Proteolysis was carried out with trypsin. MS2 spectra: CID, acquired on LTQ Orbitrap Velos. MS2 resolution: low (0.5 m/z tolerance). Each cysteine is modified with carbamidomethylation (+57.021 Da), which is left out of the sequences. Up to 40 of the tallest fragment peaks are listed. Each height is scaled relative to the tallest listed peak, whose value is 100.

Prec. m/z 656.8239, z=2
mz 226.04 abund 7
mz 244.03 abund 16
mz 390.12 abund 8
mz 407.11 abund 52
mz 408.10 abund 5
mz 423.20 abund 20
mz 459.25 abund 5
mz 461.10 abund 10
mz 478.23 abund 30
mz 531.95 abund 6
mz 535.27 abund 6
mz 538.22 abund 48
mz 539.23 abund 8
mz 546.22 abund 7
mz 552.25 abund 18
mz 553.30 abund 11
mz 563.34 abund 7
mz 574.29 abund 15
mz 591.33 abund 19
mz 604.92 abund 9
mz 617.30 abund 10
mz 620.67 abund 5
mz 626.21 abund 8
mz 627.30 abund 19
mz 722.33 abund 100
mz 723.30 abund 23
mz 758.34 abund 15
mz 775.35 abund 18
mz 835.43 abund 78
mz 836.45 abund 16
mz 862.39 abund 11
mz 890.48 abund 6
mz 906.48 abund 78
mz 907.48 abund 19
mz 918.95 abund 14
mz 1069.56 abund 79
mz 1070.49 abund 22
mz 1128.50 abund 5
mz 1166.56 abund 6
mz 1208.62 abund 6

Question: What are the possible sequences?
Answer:
1. NEYALALDFEK	very high

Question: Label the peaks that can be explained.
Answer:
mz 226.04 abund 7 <b2-H2O>
mz 244.03 abund 16 <b2>
mz 390.12 abund 8 <b3-NH3>
mz 407.11 abund 52 <b3>
mz 408.10 abund 5 <b3 isotope>
mz 423.20 abund 20 <y3>
mz 459.25 abund 5 <?>
mz 461.10 abund 10 <b4-NH3>
mz 478.23 abund 30 <b4>
mz 531.95 abund 6 <?>
mz 535.27 abund 6 <y9++>
mz 538.22 abund 48 <y4>
mz 539.23 abund 8 <y4 isotope>
mz 546.22 abund 7 <?>
mz 552.25 abund 18 <?>
mz 553.30 abund 11 <?>
mz 563.34 abund 7 <a5>
mz 574.29 abund 15 <b5-NH3>
mz 591.33 abund 19 <b5>
mz 604.92 abund 9 <?>
mz 617.30 abund 10 <?>
mz 620.67 abund 5 <?>
mz 626.21 abund 8 <?>
mz 627.30 abund 19 <?>
mz 722.33 abund 100 <y6>
mz 723.30 abund 23 <y6 isotope>
mz 758.34 abund 15 <b7-NH3>
mz 775.35 abund 18 <b7>
mz 835.43 abund 78 <y7>
mz 836.45 abund 16 <y7 isotope>
mz 862.39 abund 11 <a8>
mz 890.48 abund 6 <b8>
mz 906.48 abund 78 <y8>
mz 907.48 abund 19 <y8 isotope>
mz 918.95 abund 14 <?>
mz 1069.56 abund 79 <y9>
mz 1070.49 abund 22 <y9 isotope>
mz 1128.50 abund 5 <?>
mz 1166.56 abund 6 <b10>
mz 1208.62 abund 6 <?>

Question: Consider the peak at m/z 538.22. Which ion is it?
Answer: You are looking at y4 at m/z 538.22, which corresponds to the last 4 residues (DFEK), charge 1+.